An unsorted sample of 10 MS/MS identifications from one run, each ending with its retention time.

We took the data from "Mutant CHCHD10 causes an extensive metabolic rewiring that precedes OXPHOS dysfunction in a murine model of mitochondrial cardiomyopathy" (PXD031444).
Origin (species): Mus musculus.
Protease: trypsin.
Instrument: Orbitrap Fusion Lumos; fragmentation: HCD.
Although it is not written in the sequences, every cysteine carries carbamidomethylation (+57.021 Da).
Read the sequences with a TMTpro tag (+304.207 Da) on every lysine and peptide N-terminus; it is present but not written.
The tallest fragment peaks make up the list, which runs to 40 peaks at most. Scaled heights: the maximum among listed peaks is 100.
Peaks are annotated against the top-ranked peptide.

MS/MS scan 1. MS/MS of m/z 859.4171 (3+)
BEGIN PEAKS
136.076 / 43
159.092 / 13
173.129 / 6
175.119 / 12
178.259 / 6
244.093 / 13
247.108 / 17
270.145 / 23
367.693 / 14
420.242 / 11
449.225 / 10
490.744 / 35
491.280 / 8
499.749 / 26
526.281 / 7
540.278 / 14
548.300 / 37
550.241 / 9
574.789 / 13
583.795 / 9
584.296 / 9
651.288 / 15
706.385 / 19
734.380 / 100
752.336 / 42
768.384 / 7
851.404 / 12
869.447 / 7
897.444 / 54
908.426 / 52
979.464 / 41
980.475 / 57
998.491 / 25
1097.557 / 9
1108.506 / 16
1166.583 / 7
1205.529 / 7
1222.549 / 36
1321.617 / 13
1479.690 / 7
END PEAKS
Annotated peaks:
ion	m/z
y1	175.119
y4	550.241
y5	651.288
y6	752.336
y7	851.404
y8	908.426
y9	979.464
y10	1108.506
y11	1222.549
y12	1321.617
y14	1479.690
b1	420.242
b2	491.280
b3	548.300
b4	734.380
b5	897.444
b6	998.491
b7	1097.557
y11-NH3	1205.529
b6-H2O	980.475
b8-H2O	1166.583
a4	706.385
a5	869.447
int NE	244.093
imm. Y	136.076
imm. W	159.092
Sequence: DAGWYTVSAVNEAGVTTCNTR
How sure: 0.99
Alternatives: nothing close
Retention time: 61.6 min

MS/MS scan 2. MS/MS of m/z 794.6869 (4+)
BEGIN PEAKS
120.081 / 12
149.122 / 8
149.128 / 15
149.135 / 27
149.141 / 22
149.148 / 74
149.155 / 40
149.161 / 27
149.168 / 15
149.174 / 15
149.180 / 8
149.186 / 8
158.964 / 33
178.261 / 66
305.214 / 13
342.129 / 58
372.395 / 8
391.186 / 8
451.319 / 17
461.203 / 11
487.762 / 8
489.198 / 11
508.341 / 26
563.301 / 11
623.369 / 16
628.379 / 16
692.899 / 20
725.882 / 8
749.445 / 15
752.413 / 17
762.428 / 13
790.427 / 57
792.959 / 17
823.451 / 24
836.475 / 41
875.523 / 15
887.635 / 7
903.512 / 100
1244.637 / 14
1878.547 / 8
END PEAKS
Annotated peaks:
ion	m/z
y1	451.319
y2	508.341
y3	623.369
y4	752.413
y5	823.451
y6++	628.379
y7++	692.899
y8++	749.445
y9++	792.959
y10++	836.475
b2	563.301
b5	790.427
b6	903.512
b9	1244.637
a5	762.428
int PED	342.129
int PEDF	489.198
imm. F	120.081
tag ion	305.214
Sequence: EELGGLPEDFLSSLEKAEDGK
How sure: 0.99
Alternatives: nothing close
Retention time: 111.8 min

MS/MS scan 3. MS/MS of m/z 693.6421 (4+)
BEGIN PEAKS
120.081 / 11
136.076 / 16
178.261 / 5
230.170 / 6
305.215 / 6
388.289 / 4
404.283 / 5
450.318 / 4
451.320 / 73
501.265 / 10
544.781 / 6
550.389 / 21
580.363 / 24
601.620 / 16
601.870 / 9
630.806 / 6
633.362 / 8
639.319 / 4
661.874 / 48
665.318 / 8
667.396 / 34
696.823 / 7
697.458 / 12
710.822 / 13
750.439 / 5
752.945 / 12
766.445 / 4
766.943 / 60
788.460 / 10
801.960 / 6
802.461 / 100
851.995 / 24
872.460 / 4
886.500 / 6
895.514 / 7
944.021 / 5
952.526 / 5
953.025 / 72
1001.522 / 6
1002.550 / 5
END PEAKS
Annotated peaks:
ion	m/z
y1	451.320
y2	580.363
y3	667.396
b1	404.283
b9++	633.362
b10++	661.874
b12++	766.943
b13++	802.461
b14++	851.995
b15++	895.514
b16++	953.025
y4-H2O	750.439
b15-H2O++	886.500
tag ion	305.215
Sequence: VLDRPGPPEGPLAVSDVTSEK
How sure: 0.99
Alternatives: nothing close
Retention time: 63.7 min

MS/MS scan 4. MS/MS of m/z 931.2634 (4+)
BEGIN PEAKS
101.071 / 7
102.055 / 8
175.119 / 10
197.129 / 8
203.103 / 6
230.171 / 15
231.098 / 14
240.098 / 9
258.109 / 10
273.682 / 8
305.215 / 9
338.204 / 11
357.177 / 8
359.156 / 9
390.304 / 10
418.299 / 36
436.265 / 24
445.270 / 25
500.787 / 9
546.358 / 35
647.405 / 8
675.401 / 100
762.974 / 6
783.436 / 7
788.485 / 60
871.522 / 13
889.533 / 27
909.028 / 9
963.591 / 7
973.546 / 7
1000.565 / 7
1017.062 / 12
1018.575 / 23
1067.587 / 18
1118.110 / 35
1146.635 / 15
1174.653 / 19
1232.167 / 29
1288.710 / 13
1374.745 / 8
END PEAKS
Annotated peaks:
ion	m/z
y1	175.119
y5	963.591
y7++	762.974
y9++	909.028
y10++	973.546
y11++	1017.062
y12++	1067.587
y13++	1118.110
y14++	1174.653
y14+++	783.436
y15++	1232.167
y16++	1288.710
b1	418.299
b2	546.358
b3	675.401
b4	788.485
b5	889.533
b6	1018.575
b7	1146.635
b9	1374.745
b5-H2O	871.522
b6-H2O	1000.565
a1	390.304
a3	647.405
int TT	203.103
int TE	231.098
int QE-H2O	240.098
int QE	258.109
int QLD	357.177
int TEQ	359.156
imm. Q	101.071
imm. E	102.055
tag ion	305.215
Sequence: IQEITEQLDITTSEYEKEKLNER
How sure: 0.99
Alternatives: nothing close
Retention time: 92.1 min

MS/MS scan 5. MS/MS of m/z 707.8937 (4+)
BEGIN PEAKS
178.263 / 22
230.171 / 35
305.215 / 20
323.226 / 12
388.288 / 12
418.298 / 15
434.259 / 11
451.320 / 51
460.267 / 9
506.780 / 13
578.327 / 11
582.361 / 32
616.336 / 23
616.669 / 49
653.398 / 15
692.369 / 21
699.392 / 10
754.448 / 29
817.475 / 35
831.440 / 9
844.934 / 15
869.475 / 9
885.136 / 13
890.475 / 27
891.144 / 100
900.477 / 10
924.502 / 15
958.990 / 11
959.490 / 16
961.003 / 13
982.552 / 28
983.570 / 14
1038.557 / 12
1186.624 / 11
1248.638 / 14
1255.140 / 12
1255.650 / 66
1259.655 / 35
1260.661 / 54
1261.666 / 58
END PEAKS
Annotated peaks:
ion	m/z
y1	451.320
y2	582.361
y3	653.398
y4	754.448
y5	869.475
y6	982.552
b1	418.298
b6++	506.780
b11+++	616.336
b13+++	692.369
tag ion	305.215
b11+++ iso1	616.669
Sequence: LHERGDASKEDIDTAMK
How sure: 0.99
Alternatives: nothing close
Retention time: 35.8 min

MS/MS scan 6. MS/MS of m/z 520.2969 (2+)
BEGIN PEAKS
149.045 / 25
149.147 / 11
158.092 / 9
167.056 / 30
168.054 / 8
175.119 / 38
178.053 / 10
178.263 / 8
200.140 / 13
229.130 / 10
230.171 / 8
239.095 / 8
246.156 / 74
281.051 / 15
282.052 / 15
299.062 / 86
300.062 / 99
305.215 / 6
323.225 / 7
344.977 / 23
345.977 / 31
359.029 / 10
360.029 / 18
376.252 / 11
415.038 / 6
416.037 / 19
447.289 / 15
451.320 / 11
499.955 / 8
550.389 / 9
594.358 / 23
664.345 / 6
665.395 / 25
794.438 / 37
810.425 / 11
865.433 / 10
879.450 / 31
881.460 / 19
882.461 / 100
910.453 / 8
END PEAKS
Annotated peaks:
ion	m/z
y1	175.119
y2	246.156
y6	664.345
b1	376.252
b2	447.289
b3	594.358
b4	665.395
b5	794.438
y1-NH3	158.092
y2-NH3	229.130
tag ion	305.215
Sequence: AAFAEAR
How sure: 0.99
Alternatives: nothing close
Retention time: 25.2 min

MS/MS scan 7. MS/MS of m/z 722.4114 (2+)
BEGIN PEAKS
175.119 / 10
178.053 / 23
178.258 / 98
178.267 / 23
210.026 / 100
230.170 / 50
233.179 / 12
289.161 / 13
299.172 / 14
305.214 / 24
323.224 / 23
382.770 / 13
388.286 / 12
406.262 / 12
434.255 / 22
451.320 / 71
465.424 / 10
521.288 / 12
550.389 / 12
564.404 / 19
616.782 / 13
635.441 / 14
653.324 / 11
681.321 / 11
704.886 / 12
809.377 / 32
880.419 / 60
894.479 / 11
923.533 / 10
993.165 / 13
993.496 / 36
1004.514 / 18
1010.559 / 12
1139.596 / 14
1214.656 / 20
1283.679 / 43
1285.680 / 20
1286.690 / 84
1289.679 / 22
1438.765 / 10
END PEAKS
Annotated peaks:
ion	m/z
y1	451.320
y2	564.404
y3	635.441
y5	923.533
y6	1010.559
b1	434.255
b2	521.288
b3	681.321
b4	809.377
b5	880.419
b6	993.496
a1	406.262
a3	653.324
tag ion	305.214
Sequence: ESCQAIK
How sure: 0.99
Alternatives: nothing close
Retention time: 24.6 min

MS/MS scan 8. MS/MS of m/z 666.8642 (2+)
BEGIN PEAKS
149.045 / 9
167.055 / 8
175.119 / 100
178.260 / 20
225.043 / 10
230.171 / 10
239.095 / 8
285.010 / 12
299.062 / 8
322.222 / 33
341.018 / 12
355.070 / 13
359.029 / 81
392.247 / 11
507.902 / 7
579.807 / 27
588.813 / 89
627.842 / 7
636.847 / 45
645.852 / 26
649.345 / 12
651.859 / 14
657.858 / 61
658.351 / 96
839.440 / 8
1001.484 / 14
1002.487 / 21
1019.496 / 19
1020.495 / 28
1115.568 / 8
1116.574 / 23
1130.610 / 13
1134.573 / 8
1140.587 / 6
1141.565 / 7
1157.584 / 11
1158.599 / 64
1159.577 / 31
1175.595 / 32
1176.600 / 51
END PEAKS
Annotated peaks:
ion	m/z
y1	175.119
b1	392.247
b6	839.440
b7	1002.487
b8	1158.599
b8++	579.807
b8-H2O	1140.587
b8-NH3	1141.565
a8	1130.610
precursor-H2O++	657.858
precursor-NH3++	658.351
Sequence: SVSSSSYRR
How sure: 0.95
Alternatives: nothing close
Retention time: 10.9 min

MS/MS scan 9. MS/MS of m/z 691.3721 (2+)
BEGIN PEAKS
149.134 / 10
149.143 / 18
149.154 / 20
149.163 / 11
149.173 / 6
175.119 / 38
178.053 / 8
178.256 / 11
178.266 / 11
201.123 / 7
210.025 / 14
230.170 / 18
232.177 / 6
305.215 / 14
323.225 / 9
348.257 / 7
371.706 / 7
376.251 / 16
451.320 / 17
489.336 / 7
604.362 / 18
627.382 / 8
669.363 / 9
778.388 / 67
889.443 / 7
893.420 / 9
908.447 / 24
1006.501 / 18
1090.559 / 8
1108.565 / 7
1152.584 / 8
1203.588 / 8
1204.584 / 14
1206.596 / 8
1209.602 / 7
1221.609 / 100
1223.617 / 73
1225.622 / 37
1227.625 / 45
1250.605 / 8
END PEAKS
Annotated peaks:
ion	m/z
y1	175.119
y7	778.388
y8	893.420
y9	1006.501
b1	376.251
b2	489.336
b3	604.362
b6	908.447
b8	1108.565
b8-H2O	1090.559
a1	348.257
tag ion	305.215
Sequence: ALDCSGVTVR
How sure: 0.90
Alternatives: nothing close
Retention time: 34.0 min

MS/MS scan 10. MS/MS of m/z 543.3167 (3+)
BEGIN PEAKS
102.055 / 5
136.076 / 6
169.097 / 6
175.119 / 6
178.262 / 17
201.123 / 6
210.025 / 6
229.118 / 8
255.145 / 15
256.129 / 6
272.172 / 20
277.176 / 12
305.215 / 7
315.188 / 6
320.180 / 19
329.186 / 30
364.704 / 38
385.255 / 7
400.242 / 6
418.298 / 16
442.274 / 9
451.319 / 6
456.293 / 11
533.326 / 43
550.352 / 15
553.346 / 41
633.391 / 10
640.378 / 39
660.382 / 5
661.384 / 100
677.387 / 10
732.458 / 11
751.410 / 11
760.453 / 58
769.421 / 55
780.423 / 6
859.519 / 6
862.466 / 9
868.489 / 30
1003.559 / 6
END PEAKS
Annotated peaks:
ion	m/z
y1	175.119
y2	272.172
y3	385.255
y4	456.293
y5	553.346
y5++	277.176
y6	640.378
y7	769.421
y8	868.489
b1	418.298
b2	533.326
b3	661.384
b4	760.453
b5	859.519
y2-NH3	255.145
y7-H2O	751.410
a3	633.391
a4	732.458
int PA	169.097
int VE-CO	201.123
int VE	229.118
int SPA	256.129
imm. E	102.055
tag ion	305.215
Sequence: LDQVVESPAIPR
How sure: 0.99
Alternatives: nothing close
Retention time: 60.9 min